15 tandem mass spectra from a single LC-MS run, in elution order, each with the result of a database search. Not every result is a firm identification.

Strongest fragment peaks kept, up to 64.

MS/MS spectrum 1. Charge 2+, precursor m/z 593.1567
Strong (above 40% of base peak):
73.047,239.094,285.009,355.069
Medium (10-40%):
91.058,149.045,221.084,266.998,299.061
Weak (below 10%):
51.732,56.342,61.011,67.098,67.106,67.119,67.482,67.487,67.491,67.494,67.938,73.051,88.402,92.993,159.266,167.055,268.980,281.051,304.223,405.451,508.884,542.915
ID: unidentified
Measured neutral mass: 1184.299 Da

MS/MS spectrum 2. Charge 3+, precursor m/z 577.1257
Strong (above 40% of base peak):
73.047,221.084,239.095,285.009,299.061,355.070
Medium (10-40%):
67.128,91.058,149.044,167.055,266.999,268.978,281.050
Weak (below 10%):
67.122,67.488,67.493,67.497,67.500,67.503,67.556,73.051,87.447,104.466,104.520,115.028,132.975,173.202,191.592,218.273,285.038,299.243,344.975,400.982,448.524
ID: unassigned
Measured neutral mass: 1728.355 Da

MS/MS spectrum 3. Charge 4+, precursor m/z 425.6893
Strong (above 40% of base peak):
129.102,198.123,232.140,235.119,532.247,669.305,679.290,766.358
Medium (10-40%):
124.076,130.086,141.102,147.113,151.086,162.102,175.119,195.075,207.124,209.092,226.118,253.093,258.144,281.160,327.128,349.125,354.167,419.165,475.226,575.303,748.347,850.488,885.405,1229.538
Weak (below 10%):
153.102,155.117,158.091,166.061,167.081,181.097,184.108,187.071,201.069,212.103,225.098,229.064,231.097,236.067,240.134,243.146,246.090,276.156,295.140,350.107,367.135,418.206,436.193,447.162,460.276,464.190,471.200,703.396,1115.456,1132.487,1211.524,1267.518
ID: KEEPAYDADFEEEK
How sure: 0.35
Other candidates: SRDRFWSEGMDGEK, probability 0.10
Measured neutral mass: 1698.728 Da
Interpreted peaks under the best match: y1 147.11; y2 276.16; b2 258.14; y1-H2O 129.10; y1-NH3 130.09; b2-H2O 240.13

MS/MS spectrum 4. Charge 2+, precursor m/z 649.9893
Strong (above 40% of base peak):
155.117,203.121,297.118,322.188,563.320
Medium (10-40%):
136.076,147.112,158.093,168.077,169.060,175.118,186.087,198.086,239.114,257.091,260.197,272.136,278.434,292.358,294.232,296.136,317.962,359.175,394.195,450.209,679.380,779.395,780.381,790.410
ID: unknown
Measured neutral mass: 1297.964 Da

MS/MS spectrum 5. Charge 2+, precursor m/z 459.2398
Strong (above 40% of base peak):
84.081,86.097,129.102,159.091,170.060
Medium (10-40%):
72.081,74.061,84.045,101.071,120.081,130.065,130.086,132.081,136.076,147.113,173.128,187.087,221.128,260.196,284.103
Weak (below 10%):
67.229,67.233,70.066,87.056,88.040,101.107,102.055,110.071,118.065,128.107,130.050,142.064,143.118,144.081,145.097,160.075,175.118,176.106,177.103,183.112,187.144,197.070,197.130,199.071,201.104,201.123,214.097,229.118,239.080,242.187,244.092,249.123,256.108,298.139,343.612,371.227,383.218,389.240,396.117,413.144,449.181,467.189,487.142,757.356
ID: WNEVELK
How sure: 0.40
Measured neutral mass: 916.465 Da
Interpreted peaks: y1 147.11; y2 260.20; y3 389.24; y1-H2O 129.10; y1-NH3 130.09; y2-H2O 242.19; y3-H2O 371.23; b2-NH3 284.10; b3-NH3 413.14; imm. V 72.08; imm. E-H2O 84.05; imm. K-NH3 84.08; imm. L/I 86.10; imm. N 87.06; imm. K 101.11; imm. E 102.06; imm. W 159.09

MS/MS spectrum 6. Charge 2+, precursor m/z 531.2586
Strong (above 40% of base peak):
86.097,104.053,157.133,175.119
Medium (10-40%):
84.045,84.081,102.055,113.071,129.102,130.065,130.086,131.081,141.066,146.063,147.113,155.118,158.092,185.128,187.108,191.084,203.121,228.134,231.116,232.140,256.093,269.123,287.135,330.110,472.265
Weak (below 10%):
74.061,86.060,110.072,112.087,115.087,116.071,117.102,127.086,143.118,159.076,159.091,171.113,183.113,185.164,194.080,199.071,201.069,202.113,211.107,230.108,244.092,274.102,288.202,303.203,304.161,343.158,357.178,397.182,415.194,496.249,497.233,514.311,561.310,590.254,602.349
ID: no confident match
Measured neutral mass: 1060.503 Da

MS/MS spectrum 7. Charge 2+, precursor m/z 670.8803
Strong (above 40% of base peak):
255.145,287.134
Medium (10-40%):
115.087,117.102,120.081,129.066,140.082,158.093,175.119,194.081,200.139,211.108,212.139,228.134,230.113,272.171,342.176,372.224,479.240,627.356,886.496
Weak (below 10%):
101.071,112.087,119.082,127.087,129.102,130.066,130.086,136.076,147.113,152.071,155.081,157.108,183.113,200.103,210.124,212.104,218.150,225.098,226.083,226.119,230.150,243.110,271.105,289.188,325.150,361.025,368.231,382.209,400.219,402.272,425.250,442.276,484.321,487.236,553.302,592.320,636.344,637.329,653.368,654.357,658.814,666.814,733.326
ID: ININDLEIQLR
How sure: 0.35
Other candidates: LGLNDNQLALAAK, probability 0.25
Measured neutral mass: 1339.746 Da
Interpreted peaks under the best match: y1 175.12; y7 886.50; b2 228.13; y1-H2O 157.11; y1-NH3 158.09; b2-H2O 210.12; b2-NH3 211.11; a2 200.14; imm. Q 101.07; imm. R-NH3 112.09

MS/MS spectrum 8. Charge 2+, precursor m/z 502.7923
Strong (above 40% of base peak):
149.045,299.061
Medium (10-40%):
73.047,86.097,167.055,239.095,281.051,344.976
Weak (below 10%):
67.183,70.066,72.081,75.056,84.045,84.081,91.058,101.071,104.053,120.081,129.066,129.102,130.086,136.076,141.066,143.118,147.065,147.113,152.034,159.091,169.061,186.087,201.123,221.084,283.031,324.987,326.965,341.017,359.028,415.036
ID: unknown
Measured neutral mass: 1003.570 Da

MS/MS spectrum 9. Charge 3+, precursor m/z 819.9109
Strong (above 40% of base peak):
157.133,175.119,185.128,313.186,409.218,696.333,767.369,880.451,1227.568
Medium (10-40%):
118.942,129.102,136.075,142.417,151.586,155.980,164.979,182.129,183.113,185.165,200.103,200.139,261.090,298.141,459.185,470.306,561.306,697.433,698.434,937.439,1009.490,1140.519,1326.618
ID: unassigned
Measured neutral mass: 2456.711 Da
Seems to contain ions of: LAQVSMEIAGTEAYR, 2+, precursor 819.91. Ions: y1 175.12; b2 185.13; b3 313.19; y3 409.22; y6 696.33; y7 767.37; y8 880.45; y9 1009.49; y11 1227.57

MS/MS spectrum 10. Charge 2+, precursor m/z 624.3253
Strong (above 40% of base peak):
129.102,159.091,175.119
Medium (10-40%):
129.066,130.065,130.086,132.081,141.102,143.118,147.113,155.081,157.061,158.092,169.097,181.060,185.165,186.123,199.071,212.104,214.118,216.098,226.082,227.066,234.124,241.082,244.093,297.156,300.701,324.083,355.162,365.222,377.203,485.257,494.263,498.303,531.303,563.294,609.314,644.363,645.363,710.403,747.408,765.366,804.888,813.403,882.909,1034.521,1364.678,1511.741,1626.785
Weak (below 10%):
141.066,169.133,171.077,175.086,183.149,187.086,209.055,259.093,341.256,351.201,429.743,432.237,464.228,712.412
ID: NVTWPEQFVK
How sure: 0.55
Measured neutral mass: 1246.636 Da
Interpreted peaks: y1 147.11; y6 747.41; y8 1034.52; b2 214.12; y1-H2O 129.10; y1-NH3 130.09; b3-H2O 297.16; a2 186.12; imm. W 159.09

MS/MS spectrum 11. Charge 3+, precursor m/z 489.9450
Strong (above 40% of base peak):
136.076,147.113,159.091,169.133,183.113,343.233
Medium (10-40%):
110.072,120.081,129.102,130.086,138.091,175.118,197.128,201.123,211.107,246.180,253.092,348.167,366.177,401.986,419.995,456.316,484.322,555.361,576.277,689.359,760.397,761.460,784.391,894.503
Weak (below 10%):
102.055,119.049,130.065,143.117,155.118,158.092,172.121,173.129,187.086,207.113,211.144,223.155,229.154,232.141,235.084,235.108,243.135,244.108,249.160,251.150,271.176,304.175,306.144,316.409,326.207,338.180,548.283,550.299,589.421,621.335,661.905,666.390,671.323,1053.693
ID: EVLDHLAAYIPVK
How sure: 0.90
PTMs: none
Formula: C69H110N16O19
Calculated mass: 1466.8133 Da
Backbone bonds with an ion: 5 of 12
From protein: Ribonuclease PH (rph, A0A0B6AJX1)
Measured neutral mass: 1466.813 Da
Interpreted peaks: y1 147.11; y2 246.18; y3 343.23; y3++ 172.12; y4 456.32; y7 761.46; y1-H2O 129.10; y1-NH3 130.09; y2-NH3 229.15; y3-NH3 326.21; b2-H2O 211.11; b5-H2O 576.28; b6-H2O 689.36; b7-H2O 760.40; a1 102.06; a2 201.12; internal PV-CO 169.13; internal PV 197.13; internal AY-CO 207.11; internal IP 211.14; internal HL-CO 223.16; internal AY 235.11; internal HL 251.15; internal DH 253.09; internal AAY 306.14; internal LDH 366.18; imm. H 110.07; imm. Y 136.08

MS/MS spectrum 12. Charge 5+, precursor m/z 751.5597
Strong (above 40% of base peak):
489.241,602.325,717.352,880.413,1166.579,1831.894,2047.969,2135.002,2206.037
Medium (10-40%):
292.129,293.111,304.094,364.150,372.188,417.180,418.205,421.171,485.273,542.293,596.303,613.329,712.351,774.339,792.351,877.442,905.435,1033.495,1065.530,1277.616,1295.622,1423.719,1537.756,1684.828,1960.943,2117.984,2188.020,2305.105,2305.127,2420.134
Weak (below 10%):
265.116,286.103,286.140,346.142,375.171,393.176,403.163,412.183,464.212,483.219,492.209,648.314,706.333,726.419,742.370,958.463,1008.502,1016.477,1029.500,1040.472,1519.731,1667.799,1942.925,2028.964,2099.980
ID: not identified
Measured neutral mass: 3752.762 Da

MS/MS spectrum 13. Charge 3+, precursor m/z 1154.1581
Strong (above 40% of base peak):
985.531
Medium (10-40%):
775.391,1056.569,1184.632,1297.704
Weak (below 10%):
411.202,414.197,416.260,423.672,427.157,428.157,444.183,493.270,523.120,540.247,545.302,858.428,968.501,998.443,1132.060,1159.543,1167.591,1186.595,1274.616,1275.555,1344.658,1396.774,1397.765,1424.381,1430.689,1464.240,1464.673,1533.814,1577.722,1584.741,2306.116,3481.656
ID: none found
Measured neutral mass: 3459.452 Da

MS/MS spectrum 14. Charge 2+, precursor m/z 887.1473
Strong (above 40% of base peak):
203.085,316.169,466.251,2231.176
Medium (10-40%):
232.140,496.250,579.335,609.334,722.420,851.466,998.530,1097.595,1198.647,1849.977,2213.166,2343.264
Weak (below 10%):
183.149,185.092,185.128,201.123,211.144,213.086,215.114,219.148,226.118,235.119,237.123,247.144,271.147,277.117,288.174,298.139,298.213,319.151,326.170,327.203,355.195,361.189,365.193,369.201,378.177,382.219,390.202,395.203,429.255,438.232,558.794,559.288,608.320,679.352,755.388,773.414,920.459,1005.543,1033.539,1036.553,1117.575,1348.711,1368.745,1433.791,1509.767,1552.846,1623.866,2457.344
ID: unknown
Measured neutral mass: 1772.280 Da
Seems to contain ions of: MAILPQRPEAPSGITVFELITYGR, 3+, precursor 887.15. Ions: b2 203.09; y2 232.14; b3 316.17; y3 395.20; b4 429.26; y4 496.25; y5 609.33; y6 722.42; y7 851.47; y8 998.53; y9 1097.60; y10 1198.65; b13 1348.71; y12 1368.75; y14 1552.85; y15 1623.87; y17 1849.98; y20 2231.18; y22 2457.34

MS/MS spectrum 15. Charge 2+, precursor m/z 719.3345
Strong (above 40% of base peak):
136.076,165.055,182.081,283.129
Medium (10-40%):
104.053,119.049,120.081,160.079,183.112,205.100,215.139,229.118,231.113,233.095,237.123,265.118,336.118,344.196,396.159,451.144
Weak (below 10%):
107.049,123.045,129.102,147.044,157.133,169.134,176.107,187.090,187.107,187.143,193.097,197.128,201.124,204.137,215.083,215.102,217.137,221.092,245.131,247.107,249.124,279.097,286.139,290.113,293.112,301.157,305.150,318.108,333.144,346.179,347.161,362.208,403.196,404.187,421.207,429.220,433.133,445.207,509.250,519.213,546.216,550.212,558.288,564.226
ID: LDGYDVFTLMTY
How sure: 0.55
Measured neutral mass: 1436.654 Da
Interpreted peaks: y1 182.08; y2 283.13; b2 229.12; b3 286.14; b5 564.23; y2-H2O 265.12; y3-H2O 396.16; b5-H2O 546.22; a2 201.12; internal DV-CO 187.11; internal TL-CO 187.14; internal GY-CO 193.10; internal TL-H2O 197.13; internal MT-CO 205.10; internal MT-H2O 215.08; internal DV 215.10; internal TL 215.14; internal LM-CO 217.14; internal GY 221.09; internal FT-H2O 231.11; internal MT 233.10; internal LM 245.13; internal FT 249.12; internal YD 279.10; internal DGY 336.12; internal FTL-H2O 344.20; internal TLM 346.18; internal FTL 362.21; internal DGYD 451.14; imm. M 104.05; imm. F 120.08; imm. Y 136.08

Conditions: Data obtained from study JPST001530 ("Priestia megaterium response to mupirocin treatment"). Derived from Priestia megaterium NBRC 15308 = ATCC 14581. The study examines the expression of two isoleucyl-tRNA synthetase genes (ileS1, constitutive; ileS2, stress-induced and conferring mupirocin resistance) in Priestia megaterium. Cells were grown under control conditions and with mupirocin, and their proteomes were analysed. Conditions of this sample: strain: NBRC 15308 (ATCC 14581). The sample was digested using trypsin. Source instrument: Q Exactive.